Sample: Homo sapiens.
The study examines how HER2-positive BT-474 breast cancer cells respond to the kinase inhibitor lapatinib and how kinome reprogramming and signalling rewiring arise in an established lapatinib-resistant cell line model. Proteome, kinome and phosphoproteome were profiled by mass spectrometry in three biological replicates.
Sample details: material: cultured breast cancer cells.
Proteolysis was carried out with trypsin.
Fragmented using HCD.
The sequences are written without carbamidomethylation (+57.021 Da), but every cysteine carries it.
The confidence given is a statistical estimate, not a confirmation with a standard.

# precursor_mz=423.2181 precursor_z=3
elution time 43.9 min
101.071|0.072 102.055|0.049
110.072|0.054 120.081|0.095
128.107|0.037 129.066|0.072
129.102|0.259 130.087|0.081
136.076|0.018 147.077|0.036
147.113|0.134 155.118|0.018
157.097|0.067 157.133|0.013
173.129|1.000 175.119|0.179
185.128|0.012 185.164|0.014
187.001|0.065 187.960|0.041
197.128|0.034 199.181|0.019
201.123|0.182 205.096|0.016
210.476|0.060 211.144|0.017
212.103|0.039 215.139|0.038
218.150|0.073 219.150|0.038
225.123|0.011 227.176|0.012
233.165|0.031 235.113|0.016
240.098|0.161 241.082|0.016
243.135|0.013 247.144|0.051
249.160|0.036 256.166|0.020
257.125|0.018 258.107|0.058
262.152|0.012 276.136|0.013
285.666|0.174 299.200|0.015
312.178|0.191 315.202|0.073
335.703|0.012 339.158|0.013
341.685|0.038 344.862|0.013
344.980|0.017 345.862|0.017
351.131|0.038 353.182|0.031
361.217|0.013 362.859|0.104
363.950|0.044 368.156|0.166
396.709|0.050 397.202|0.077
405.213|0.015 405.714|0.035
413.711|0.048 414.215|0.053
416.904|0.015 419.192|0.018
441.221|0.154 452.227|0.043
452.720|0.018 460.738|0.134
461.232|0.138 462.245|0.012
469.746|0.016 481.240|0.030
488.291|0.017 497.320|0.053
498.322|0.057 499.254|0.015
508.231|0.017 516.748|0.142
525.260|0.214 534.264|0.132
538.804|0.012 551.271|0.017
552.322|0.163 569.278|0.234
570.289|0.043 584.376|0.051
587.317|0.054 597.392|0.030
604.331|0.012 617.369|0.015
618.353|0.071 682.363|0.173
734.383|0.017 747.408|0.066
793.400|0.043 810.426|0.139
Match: SLEQQLQEHR
Probability: 99%
Modified residues: none | Chemical formula: C52H86N18O19 | Theoretical neutral mass: 1266.6317 Da | Matched intensity: 53% | Bonds covered: 8 of 9 | Source protein: Serine/threonine-protein kinase SIK2 (SIK2, Q9H0K1) | Protein positions: 707-716 | Observed mass: 1266.632 Da
What each peak is: 101.071 is immonium Q, 102.055 is immonium E, 110.072 is immonium H, 173.129 is a_2, 175.119 is y_1, 201.123 is b_2, 215.139 is int. LE-CO, 225.123 is int. LE-H2O, 240.098 is int. EQ-H2O, 243.135 is int. LE, 257.125 is int. QQ, 258.107 is int. EQ, 276.136 is y_4-H2O++, 312.178 is y_2, 341.685 is y_5++, 396.709 is y_6-H2O++, 397.202 is y_6-NH3++, 405.714 is y_6++, 441.221 is y_3, 460.738 is y_7-H2O++, 461.232 is y_7-NH3++, 469.746 is y_7++, 499.254 is int. LEQQ, 525.260 is y_8-H2O++, 534.264 is y_8++, 551.271 is y_4-H2O, 569.278 is y_4, 682.363 is y_5, 793.400 is y_6-NH3, 810.426 is y_6